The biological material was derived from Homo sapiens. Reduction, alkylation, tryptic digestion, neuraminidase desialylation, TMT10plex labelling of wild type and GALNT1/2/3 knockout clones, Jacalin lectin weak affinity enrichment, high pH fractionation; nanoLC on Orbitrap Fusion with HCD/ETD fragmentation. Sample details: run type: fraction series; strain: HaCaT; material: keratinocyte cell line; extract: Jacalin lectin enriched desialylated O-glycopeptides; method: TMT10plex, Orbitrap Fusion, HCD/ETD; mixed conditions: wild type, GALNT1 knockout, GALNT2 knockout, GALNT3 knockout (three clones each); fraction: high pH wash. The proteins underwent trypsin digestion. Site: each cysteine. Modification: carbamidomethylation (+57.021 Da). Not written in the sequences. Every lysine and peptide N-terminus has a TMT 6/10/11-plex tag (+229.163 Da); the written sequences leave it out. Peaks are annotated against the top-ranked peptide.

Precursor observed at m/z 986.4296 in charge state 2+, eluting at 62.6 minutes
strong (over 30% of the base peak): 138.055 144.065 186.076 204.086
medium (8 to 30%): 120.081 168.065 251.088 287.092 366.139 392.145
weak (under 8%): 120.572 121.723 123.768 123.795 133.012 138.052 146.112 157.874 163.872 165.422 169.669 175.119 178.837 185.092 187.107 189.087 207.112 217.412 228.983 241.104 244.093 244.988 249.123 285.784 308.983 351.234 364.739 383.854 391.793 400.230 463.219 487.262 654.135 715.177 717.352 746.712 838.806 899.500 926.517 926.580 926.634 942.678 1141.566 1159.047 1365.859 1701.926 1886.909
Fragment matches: -
Ranking: no confident match